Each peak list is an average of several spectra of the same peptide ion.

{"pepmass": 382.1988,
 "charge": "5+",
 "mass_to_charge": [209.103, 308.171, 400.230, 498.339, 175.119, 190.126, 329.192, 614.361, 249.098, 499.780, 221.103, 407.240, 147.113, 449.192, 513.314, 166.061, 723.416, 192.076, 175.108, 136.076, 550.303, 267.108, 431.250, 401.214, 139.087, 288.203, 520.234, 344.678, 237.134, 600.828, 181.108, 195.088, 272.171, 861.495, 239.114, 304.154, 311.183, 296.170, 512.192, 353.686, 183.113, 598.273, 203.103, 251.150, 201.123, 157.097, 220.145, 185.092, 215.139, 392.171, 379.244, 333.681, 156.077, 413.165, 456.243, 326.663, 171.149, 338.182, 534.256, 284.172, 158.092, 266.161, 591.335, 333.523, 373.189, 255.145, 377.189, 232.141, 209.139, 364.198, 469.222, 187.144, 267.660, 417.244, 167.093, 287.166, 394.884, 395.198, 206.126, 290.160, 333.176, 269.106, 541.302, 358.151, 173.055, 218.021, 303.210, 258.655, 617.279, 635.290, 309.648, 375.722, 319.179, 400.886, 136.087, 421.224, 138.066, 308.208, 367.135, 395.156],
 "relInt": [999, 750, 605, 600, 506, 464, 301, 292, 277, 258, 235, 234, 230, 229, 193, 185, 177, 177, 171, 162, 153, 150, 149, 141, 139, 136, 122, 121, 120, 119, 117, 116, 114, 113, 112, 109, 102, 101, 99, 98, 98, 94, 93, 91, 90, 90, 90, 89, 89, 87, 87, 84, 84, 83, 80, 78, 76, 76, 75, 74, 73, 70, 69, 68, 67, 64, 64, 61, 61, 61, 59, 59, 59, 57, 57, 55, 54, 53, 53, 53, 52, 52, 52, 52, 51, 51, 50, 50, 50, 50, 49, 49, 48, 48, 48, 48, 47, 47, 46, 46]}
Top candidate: HAHVVT(+79.97)TTTHKTLAGPR (0.55) / HAHVVTT(+79.97)TTHKTLAGPR (0.30) / HAHVVTTT(+79.97)THKTLAGPR (0.05) / HAHVVTTTT(+79.97)HKTLAGPR (0.05)
Same sequence; the site is what is uncertain.
From protein: Serine hydroxymethyltransferase (glyA, P0A825)
Protein's organism: Escherichia coli
Fragment assignments (top candidate):
mz,ion
209.10,b2
308.17,int. AHV
400.23,y4
175.12,y1
329.19,y3
614.36,y6
407.24,int. AHVV
513.31,y5
181.11,a2
272.17,y2
304.15,int. TTT
311.18,y3-18
158.09,y1-17
255.15,y2-17

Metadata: organism=Escherichia coli. The data were collected using HCD fragmentation.